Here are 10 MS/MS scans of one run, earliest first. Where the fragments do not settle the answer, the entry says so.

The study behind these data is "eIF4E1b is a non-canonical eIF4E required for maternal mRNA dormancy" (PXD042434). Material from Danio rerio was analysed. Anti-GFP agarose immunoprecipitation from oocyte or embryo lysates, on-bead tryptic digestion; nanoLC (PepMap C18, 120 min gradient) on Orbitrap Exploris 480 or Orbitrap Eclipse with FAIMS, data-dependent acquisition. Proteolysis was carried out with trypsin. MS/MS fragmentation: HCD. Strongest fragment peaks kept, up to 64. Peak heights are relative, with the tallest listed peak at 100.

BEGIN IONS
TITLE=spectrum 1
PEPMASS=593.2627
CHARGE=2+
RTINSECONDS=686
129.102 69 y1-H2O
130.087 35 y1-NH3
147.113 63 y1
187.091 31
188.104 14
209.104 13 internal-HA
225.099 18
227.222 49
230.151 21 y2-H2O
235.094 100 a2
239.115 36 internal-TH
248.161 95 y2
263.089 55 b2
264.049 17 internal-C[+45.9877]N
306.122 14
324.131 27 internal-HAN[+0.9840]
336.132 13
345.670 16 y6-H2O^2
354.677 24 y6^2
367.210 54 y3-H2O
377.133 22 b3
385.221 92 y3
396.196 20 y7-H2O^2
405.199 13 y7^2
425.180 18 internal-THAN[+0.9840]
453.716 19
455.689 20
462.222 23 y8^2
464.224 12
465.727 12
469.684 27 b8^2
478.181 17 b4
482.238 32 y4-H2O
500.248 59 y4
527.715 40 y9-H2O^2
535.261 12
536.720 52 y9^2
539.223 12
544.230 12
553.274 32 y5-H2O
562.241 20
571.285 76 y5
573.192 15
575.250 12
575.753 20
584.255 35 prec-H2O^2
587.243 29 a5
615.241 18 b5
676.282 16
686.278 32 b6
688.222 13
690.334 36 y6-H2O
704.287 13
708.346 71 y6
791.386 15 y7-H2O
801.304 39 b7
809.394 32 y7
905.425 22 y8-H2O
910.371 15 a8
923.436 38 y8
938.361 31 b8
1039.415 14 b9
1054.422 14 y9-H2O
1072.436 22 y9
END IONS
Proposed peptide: LC[+45.9877]NTHAN[+0.9840]HTK [0.90]

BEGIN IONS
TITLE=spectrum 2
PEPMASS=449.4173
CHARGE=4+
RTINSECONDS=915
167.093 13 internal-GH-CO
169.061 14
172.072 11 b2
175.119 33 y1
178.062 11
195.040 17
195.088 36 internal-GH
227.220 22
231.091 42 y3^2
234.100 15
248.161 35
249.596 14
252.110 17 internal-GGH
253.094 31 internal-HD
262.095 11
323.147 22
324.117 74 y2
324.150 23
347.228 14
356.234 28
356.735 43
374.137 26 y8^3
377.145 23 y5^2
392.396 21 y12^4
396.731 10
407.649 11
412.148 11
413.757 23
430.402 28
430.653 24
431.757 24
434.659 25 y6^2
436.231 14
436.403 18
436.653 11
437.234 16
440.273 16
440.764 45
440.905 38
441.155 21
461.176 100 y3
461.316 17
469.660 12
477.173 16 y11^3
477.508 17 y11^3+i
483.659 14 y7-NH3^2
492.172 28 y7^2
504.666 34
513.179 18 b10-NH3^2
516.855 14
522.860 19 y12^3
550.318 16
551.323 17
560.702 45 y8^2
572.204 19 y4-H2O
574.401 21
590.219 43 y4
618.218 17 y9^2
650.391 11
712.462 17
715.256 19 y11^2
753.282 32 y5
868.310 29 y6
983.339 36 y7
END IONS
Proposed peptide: NGGHGHDHDDYEHC[+45.9877]R [0.90]

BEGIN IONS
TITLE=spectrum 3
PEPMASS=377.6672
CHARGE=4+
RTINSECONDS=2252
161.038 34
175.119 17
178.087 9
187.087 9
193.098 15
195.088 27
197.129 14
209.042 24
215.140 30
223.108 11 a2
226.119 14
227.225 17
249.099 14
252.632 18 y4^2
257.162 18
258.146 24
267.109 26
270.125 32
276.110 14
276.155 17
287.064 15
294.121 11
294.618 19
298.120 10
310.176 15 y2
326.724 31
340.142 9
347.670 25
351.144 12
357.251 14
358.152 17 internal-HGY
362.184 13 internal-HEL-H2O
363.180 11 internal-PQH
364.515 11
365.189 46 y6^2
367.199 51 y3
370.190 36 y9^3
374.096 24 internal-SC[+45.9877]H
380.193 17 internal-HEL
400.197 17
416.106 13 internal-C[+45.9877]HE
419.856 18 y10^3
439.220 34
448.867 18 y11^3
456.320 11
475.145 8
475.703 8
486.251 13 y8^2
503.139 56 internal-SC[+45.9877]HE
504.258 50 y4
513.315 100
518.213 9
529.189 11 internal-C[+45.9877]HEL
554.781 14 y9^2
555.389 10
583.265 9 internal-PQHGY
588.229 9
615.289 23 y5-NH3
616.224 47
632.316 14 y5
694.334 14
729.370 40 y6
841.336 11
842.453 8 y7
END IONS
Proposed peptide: YSC[+45.9877]HELPQHGYK [0.90]

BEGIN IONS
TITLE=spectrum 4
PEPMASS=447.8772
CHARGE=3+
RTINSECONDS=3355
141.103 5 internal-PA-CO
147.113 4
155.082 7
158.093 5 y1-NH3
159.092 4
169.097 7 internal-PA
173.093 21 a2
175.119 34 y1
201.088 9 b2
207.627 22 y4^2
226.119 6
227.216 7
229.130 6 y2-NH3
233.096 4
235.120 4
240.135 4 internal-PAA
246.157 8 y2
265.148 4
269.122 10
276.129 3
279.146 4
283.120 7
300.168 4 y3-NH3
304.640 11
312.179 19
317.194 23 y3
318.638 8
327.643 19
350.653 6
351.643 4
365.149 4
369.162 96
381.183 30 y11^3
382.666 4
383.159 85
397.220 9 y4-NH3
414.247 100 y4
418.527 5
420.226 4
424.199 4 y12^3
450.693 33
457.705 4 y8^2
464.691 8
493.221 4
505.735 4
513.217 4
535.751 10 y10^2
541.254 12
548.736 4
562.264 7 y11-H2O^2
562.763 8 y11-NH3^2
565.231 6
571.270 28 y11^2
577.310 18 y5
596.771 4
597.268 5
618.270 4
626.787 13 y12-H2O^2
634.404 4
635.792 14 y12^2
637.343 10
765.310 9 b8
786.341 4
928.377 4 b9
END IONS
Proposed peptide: AEAGVLGEYPAAR + a calcium ion in place of two protons (+37.947 Da) (site open) [0.90]

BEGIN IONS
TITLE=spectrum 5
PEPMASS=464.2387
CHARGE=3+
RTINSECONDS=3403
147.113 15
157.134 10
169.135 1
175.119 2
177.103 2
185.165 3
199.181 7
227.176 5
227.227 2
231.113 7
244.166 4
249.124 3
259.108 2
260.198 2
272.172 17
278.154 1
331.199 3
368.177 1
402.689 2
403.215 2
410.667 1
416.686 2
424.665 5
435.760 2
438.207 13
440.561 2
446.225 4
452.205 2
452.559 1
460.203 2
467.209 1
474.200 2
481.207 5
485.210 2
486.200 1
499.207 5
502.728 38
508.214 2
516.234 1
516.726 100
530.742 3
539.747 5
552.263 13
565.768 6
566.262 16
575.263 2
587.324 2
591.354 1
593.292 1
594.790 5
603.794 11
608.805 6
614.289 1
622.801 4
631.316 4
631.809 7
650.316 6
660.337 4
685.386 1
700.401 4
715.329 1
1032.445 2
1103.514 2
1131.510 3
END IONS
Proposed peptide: no peptide assigned

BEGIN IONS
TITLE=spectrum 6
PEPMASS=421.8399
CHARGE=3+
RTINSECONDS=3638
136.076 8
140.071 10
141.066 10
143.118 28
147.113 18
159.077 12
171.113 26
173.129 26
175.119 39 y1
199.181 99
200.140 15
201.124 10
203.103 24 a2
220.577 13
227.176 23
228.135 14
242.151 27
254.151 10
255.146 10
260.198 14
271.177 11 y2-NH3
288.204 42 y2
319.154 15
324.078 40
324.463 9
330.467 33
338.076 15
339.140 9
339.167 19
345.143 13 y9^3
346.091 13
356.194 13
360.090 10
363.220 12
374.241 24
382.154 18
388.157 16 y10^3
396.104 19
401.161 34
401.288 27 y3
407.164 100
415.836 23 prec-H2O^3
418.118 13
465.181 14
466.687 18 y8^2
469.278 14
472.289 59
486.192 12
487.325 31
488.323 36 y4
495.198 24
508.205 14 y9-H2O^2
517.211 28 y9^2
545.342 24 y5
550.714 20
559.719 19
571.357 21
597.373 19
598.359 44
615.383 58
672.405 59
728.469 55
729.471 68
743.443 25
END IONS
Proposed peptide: TETAC[+45.9877]EGSILR with a calcium ion in place of two protons (+37.947 Da) (unlocalised) [0.40] or another sequence or form [0.60]

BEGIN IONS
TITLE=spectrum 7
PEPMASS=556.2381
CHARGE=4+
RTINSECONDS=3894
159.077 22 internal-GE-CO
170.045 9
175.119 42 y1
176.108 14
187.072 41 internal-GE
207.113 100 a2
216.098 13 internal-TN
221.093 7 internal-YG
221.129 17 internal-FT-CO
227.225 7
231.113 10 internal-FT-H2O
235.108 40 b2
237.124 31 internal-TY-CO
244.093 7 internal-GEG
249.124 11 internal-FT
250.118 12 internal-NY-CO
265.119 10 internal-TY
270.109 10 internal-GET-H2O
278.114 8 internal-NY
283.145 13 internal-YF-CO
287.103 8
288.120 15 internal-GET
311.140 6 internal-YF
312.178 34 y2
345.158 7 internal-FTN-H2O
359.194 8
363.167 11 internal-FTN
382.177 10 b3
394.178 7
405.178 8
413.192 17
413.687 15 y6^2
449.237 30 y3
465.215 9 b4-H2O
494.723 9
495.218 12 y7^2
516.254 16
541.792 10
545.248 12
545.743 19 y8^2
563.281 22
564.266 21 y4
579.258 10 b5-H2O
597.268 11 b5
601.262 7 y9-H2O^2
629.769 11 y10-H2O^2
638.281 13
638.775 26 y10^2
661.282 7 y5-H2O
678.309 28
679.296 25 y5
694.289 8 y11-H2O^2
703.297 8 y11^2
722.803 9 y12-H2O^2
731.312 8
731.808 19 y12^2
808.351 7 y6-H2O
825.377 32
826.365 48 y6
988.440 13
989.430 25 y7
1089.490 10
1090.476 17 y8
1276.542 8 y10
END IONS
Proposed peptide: AYFTNYGEGETYFDN[+0.9840]HHR [0.95]
Modified residues: deamidation on N15
Molecular formula: C100H128N26O33

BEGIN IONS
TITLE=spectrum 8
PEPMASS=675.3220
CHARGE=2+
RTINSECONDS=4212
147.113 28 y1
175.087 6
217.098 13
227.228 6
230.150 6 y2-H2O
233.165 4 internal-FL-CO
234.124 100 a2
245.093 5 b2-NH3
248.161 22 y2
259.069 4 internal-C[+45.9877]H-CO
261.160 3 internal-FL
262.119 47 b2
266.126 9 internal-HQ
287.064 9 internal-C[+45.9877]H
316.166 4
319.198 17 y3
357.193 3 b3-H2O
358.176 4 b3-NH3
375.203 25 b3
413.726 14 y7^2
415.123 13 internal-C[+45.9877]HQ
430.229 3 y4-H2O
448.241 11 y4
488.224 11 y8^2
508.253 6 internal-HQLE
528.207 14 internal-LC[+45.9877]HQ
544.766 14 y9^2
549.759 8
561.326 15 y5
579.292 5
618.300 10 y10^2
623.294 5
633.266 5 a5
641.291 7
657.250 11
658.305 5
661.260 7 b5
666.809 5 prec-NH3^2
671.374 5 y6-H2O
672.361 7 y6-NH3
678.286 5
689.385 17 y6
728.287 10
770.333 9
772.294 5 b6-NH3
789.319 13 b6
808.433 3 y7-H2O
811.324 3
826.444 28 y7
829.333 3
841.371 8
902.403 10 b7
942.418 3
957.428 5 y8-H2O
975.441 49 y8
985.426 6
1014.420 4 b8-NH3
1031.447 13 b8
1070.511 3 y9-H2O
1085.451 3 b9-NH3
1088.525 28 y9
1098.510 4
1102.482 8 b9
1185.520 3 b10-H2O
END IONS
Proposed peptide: NFLC[+45.9877]HQLEATK [0.90]

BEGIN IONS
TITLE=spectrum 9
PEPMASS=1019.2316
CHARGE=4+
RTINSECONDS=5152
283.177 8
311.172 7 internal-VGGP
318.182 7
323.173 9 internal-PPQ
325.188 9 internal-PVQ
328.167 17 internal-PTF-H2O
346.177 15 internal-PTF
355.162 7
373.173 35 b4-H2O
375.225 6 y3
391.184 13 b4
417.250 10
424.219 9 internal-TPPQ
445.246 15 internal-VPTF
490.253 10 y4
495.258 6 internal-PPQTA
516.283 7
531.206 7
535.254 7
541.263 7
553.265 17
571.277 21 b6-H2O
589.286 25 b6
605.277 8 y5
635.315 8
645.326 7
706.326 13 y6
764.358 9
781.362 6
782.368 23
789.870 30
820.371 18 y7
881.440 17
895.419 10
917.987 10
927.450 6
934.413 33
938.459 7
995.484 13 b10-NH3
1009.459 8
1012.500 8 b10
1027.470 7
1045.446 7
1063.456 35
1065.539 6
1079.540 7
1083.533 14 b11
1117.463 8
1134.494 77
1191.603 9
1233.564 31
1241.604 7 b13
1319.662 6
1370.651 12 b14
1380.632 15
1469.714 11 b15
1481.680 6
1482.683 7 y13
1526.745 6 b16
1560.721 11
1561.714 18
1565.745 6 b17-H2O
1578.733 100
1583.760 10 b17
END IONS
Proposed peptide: TTSTPTPPQTAGTEVGGPVQTNGESVPTFTAEINTDDEVK [0.90]
Modified residues: none
Molecular formula: C172H273N45O69

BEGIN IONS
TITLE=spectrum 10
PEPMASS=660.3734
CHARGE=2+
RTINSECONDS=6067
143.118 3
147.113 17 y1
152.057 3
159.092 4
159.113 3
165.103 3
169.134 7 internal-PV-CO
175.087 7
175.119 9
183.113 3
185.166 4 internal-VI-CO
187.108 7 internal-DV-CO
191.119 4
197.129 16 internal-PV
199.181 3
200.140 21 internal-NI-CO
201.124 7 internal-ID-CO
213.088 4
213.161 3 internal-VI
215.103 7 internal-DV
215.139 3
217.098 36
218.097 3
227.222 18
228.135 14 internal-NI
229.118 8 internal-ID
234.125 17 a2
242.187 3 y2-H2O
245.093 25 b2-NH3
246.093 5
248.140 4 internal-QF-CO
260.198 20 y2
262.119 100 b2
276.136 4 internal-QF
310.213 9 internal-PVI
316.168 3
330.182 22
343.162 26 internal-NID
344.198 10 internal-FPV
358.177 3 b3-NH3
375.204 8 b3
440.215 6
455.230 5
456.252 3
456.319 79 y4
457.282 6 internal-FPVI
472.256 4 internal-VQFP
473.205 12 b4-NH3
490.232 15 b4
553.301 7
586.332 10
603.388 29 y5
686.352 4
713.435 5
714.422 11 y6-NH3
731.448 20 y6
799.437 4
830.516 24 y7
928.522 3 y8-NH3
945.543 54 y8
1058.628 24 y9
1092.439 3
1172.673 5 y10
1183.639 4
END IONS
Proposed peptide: FNIDVQFPVIK [0.99]
Modified residues: none
Molecular formula: C64H98N14O16